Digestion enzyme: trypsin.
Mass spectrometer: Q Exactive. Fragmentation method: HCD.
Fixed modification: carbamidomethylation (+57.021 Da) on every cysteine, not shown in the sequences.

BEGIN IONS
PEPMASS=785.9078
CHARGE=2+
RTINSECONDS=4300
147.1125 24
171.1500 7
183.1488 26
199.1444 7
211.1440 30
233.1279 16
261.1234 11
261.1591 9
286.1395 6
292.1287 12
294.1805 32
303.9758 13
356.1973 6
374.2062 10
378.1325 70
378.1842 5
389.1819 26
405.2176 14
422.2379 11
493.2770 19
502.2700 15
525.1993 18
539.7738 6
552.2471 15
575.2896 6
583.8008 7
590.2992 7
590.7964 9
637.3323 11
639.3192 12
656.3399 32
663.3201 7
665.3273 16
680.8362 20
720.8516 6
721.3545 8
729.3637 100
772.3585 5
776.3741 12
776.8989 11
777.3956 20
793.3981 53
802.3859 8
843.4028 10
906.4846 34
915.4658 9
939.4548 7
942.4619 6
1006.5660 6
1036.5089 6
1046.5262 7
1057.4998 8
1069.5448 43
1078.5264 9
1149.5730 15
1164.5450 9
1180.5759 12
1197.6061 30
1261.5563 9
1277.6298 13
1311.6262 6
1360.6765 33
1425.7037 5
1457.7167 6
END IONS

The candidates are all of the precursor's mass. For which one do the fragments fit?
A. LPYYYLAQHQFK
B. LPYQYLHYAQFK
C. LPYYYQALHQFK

The answer is B. Matched b and y ion counts: 14 for A, 24 for B and 14 for C.

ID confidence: 0.99
Fragment annotation: 147.1125 [y1], 183.1488 [a2], 211.1440 [b2], 233.1279 [int(PY-CO)], 261.1234 [int(PY)], 292.1287 [int(YQ)], 294.1805 [y2], 356.1973 [b3-H2O], 374.2062 [b3], 389.1819 [int(PYQ)], 405.2176 [y3-NH3], 422.2379 [y3], 493.2770 [y4], 502.2700 [b4], 539.7738 [b8++], 552.2471 [int(PYQY)], 575.2896 [b9++], 590.7964 [y9-NH3++], 637.3323 [a5], 639.3192 [b10++], 656.3399 [y5], 665.3273 [b5], 680.8362 [y10++], 720.8516 [y11-NH3++], 721.3545 [y11-NH3++ isotope], 729.3637 [y11++], 776.3741 [y6-NH3], 776.8989 [parent-H2O++], 777.3956 [parent-NH3++], 793.3981 [y6], 802.3859 [int(PYQYLH)], 906.4846 [y7], 915.4658 [b7], 1069.5448 [y8], 1078.5264 [b8], 1149.5730 [b9], 1180.5759 [y9-NH3], 1197.6061 [y9], 1277.6298 [b10], 1360.6765 [y10], 1457.7167 [y11]
Probable second peptide in the scan: VVIGM[Oxidation]DVAASEFYR (2+), giving 199.1444 [b2], 772.3585 [y6], 843.4028 [y7], 942.4619 [y8], 1057.4998 [y9], 1261.5563 [y11]